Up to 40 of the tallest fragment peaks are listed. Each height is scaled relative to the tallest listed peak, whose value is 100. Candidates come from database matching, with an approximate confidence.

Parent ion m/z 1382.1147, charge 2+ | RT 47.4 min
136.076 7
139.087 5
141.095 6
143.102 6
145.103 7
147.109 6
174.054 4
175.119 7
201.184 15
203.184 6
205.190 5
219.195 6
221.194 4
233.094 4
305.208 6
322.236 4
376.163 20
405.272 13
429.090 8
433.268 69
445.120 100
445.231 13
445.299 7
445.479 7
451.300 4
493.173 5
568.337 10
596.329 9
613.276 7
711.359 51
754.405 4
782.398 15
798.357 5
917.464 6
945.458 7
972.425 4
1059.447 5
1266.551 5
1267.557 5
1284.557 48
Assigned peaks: 175.119 (y1) | 613.276 (y4) | 798.357 (y6) | 972.425 (y8) | 1059.447 (y9) | 1284.557 (y12) | 433.268 (b1) | 596.329 (b2) | 711.359 (b3) | 782.398 (b4) | 945.458 (b5) | 376.163 (y2-NH3) | 1266.551 (y12-H2O) | 1267.557 (y12-NH3) | 405.272 (a1) | 568.337 (a2) | 754.405 (a4) | 917.464 (a5) | 136.076 (Y immonium) | 305.208 (whole tag)
First choice: [+304.2054]-QYDAYGSAGFDPGASSSGQGYW[+31.9898]R
Estimated confidence: fairly confident, 90%
Intensity explained: 58%
Measured neutral mass: 2762.215 Da
Order taken from the database: G6-D11, P12-A14, G18-Q19, G20-W22

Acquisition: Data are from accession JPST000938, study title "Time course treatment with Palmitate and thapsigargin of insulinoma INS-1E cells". Organism of origin: Rattus rattus. Conditions of this sample: material: INS-1E insulinoma cells; strain: INS-1E. Protein digestion was performed with trypsin. Instrument: LTQ Orbitrap Velos, HCD.